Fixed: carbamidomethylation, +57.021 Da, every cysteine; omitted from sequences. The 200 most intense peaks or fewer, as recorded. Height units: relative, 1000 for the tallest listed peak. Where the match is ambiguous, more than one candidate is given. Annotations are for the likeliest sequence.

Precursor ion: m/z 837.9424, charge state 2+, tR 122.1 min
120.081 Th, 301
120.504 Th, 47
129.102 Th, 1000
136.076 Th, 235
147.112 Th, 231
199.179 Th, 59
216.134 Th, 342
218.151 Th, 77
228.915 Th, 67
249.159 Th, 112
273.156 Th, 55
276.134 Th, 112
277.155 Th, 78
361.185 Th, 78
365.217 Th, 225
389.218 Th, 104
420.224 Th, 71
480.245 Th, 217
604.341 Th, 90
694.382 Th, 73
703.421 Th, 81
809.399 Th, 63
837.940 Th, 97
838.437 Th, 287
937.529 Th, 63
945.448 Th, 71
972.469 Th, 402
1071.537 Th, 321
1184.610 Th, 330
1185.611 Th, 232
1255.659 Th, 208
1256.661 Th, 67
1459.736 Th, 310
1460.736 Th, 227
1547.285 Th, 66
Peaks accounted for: 147.112: y1 +K; 218.151: y2 +A; 365.217: y3 +F; 480.245: y4 +D; 694.382: y6 +TI; 809.399: y7 +D; 972.469: y8 +Y; 1071.537: y9 +V; 1184.610: y10 +L; 1255.659: y11 +A; 1459.736: y13 +GF; 216.134: b2 +SK; 273.156: b3 +G; 420.224: b4 +F; 604.341: b6 +AL; 703.421: b7 +V; 129.102: y1-H2O; 837.940: precursor^2; 276.134: int GFA; 389.218: int GFAL; 120.081: immonium F; 136.076: immonium Y; 1185.611: y10 iso1; 1256.661: y11 iso1; 1460.736: y13 iso1
Call: SKGFALVYDTIDFAK
Chance of being right: 99%
Next best: -
Modifications: none
Calculated mass: 1673.8665 Da
Error: +2.3 ppm
Matched intensity: 85%
Backbone bonds with an ion: 12 of 14
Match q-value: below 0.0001
Protein match: Small ribosomal subunit protein eS24 (rps-24, Q1XFY9)
Species: Caenorhabditis elegans

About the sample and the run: Species sampled: Caenorhabditis elegans. Experimental condition: material: whole animals, neuronal proteins labelled by TurboID; genotype: pan-neuronal pkc-1(A160E) gain of function; pan-neuronal TurboID; time: young adult; extract: streptavidin-enriched proteins, total peptides. Protein digestion was performed with trypsin. Acquisition: HCD on Q Exactive HF.